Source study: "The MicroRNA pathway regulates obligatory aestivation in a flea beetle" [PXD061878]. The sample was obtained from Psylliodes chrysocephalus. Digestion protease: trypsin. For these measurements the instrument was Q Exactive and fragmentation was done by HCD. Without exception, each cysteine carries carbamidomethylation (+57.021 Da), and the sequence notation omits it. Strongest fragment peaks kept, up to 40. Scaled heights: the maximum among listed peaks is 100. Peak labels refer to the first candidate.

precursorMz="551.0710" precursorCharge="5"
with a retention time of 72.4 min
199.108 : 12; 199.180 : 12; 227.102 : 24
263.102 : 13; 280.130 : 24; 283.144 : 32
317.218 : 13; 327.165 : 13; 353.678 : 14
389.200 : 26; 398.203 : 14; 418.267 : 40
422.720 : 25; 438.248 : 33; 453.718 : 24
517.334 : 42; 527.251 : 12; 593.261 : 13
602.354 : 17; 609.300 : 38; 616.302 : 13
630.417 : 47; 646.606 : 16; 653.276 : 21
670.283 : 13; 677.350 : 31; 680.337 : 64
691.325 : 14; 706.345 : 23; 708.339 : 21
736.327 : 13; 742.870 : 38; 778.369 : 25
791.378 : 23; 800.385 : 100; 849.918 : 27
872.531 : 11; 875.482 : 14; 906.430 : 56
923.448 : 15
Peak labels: {"int(PE-CO)": 199.108, "int(PE)": 227.102, "y3": 317.218, "b8^2": 389.200, "y4": 418.267, "b9^2": 453.718, "y5": 517.334, "b10^2": 527.251, "b6": 609.300, "y6": 630.417, "y12^2": 677.350, "b7": 680.337, "y13^2": 742.870, "y14-H2O^2": 791.378, "y14^2": 800.385, "y15^2": 849.918, "b9": 906.430, "y16^2": 923.448}
Putative peptide: ASIHAEAPEFVDMSVEQEILVTGIK and a calcium ion in place of two protons (+37.947 Da), position not fixed by the fragments
Confidence: highly likely
Neutral mass: 2750.319 Da